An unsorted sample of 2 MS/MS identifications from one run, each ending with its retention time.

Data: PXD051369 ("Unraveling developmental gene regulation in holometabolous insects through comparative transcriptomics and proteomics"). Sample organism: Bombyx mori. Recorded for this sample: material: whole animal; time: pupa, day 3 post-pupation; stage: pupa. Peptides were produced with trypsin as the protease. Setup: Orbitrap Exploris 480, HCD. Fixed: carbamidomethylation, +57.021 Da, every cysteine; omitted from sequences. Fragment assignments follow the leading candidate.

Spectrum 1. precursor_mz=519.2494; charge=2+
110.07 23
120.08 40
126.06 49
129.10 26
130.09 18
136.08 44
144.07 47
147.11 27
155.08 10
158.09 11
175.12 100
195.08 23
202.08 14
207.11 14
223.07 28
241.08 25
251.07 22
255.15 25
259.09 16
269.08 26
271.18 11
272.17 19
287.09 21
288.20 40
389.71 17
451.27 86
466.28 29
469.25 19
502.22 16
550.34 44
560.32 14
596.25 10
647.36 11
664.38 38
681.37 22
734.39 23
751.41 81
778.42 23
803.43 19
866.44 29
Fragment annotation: 175.12 -> y1, 451.27 -> y3, 751.41 -> y6, 144.07 -> a1, 550.34 -> y4, 136.08 -> immonium Y, 288.20 -> y2, 664.38 -> y5, 866.44 -> y7, 269.08 -> b2-H2O, 734.39 -> y6-NH3, 287.09 -> b2, 259.09 -> a2, 202.08 -> internal-SN, 271.18 -> y2-NH3, 647.36 -> y5-NH3, 158.09 -> y1-NH3
Candidate sequences:
* [Acetyl]-EDSNVYIR | fairly high, 90%
Recorded at 52.9 min

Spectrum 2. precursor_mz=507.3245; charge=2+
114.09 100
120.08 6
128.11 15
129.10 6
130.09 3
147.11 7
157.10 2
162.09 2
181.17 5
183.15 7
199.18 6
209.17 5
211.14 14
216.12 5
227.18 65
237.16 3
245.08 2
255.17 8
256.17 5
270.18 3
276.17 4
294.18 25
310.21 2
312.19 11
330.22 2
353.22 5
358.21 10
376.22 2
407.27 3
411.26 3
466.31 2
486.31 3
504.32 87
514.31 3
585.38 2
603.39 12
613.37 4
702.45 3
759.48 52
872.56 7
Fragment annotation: 114.09 -> a1, 504.32 -> y4, 227.18 -> a2, 759.48 -> y7, 294.18 -> y2, 211.14 -> internal-PL, 603.39 -> y5, 312.19 -> b3, 358.21 -> internal-PLF, 255.17 -> b2, 872.56 -> y8, 183.15 -> internal-PL-CO, 147.11 -> y1, 120.08 -> immonium F, 129.10 -> y1-H2O, 256.17 -> internal-GVV, 353.22 -> internal-GVVP, 276.17 -> y2-H2O, 411.26 -> b4, 130.09 -> y1-NH3, 270.18 -> internal-IGV, 702.45 -> y6, 486.31 -> y4-H2O, 407.27 -> y3, 237.16 -> b2-H2O, 157.10 -> internal-GV, 310.21 -> internal-VPL
Candidate sequences:
* [Acetyl]-VIGVVPLFK | fairly high, 90%
Recorded at 114.8 min